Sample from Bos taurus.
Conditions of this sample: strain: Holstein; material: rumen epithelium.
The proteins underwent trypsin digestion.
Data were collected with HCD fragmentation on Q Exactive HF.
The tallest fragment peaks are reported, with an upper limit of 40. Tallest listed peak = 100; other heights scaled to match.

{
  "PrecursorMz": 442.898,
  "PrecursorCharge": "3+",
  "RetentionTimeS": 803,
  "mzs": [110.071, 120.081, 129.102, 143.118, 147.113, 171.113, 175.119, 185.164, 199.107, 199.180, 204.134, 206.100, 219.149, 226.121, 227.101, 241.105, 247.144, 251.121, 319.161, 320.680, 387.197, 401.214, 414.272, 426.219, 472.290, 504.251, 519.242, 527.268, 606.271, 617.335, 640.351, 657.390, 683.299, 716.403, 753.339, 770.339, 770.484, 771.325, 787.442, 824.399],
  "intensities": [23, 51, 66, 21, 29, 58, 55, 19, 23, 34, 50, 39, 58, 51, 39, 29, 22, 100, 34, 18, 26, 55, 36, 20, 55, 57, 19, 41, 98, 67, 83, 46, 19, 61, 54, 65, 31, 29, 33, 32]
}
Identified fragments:
y1 +R	175.119
y3 +PE	401.214
b4	472.290
F immonium	120.081
Possible sequences:
1) KPFVPENNPER - 90%
Chemical formula: C59H91N17O18 | Calculated mass: 1325.6728 Da | Backbone bonds with an ion: 3 of 10 | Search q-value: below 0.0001 | Protein: SURF1-like protein (SURF1, A0AAA9TQL6) | Residues: 221-231 | Species: Bos taurus | Neutral mass: 1325.672 Da
Further peaks fit a co-eluting peptide: VAVLSQNR, charge 2, m/z 443.76; its peaks: b2 171.113, y4 504.251, y5 617.335, y6 716.403, y7 787.442